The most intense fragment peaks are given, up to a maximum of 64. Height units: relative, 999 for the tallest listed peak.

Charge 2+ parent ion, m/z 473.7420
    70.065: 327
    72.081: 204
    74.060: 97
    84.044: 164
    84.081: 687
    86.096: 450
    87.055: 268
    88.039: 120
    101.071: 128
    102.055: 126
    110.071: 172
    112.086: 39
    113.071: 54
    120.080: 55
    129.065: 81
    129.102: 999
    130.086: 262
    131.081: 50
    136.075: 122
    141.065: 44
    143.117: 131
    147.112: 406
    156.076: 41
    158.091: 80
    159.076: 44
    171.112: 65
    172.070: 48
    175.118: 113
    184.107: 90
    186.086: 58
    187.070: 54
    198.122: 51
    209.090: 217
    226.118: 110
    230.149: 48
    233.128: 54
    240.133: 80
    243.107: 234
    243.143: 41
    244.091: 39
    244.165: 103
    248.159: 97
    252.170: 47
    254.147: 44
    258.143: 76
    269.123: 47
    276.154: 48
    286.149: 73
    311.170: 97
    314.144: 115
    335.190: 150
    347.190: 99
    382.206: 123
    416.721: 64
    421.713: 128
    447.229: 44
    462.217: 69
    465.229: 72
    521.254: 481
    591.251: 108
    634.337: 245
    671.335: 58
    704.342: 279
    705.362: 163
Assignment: NKLEDAEK
Estimated confidence: fairly confident, 90%
Modified residues: none
Molecular formula: C39H67N11O16
Error: -7.7 ppm
Explained intensity: 47%
Protein: IolG (MEDL_61643, A0A8S3V0P9)
Protein positions: 14-21
Order not shown by the fragments: L3-E4
Ion assignments: y1-H2O 129.10; imm(K-NH3) 84.08; imm(L/I) 86.10; y1 147.11; y6 704.34; a1 87.06; y1-NH3 130.09; imm(E-H2O) 84.04; imm(E) 102.06; imm(D) 88.04; b2-NH3 226.12; y3 347.19; y2-H2O 258.14; prec-NH3²⁺ 465.23; y4 462.22; y7²⁺ 416.72; b6 671.34; y2 276.15; b2 243.14

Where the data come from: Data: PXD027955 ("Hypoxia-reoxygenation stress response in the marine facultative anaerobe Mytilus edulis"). The origin of the sample is Mytilus edulis. The study tests how isolated mitochondria of the blue mussel respond to acute hypoxia-reoxygenation stress (10 min anoxia then 15 min reoxygenation) compared with normoxic controls. Enriched mitochondrial phosphoproteins were analysed by label-free LC-MS/MS in five biological replicates per condition. Experimental condition: material: digestive gland mitochondria; extract: phosphoprotein enrichment; treatment: normoxic control. enzyme=trypsin. Acquired on Q Exactive.